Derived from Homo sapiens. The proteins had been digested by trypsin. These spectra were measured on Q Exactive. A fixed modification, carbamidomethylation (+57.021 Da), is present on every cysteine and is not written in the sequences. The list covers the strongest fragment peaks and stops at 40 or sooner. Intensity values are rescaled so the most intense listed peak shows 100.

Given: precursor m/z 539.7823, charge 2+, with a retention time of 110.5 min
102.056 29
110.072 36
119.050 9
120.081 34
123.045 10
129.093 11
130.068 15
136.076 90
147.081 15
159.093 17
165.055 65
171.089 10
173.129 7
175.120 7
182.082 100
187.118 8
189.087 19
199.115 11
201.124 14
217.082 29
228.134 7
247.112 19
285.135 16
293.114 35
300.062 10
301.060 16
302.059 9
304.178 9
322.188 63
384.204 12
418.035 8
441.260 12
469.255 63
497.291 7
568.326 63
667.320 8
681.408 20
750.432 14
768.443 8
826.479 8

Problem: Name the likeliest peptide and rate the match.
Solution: ALHFVISEY - 99%

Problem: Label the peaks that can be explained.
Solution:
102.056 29 E immonium
110.072 36 H immonium
119.050 9 n/a
120.081 34 F immonium
123.045 10 n/a
129.093 11 n/a
130.068 15 n/a
136.076 90 Y immonium
147.081 15 n/a
159.093 17 n/a
165.055 65 n/a
171.089 10 n/a
173.129 7 internal-IS-CO
175.120 7 n/a
182.082 100 y1
187.118 8 n/a
189.087 19 internal-SE-CO
199.115 11 n/a
201.124 14 internal-IS
217.082 29 internal-SE
228.134 7 n/a
247.112 19 n/a
285.135 16 internal-HF
293.114 35 y2-H2O
300.062 10 n/a
301.060 16 n/a
302.059 9 n/a
304.178 9 b3-H2O
322.188 63 b3
384.204 12 internal-HFV
418.035 8 n/a
441.260 12 a4
469.255 63 b4
497.291 7 internal-LHFV
568.326 63 b5
667.320 8 n/a
681.408 20 b6
750.432 14 b7-H2O
768.443 8 b7
826.479 8 n/a

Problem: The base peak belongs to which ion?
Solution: The peak at m/z 182.082 is y1: the last residue (Y), charge 1+.

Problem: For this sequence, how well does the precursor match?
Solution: Compared with the calculated m/z (539.7820), the error amounts to +0.5 ppm.

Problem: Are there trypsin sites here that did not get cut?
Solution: No missed cleavages.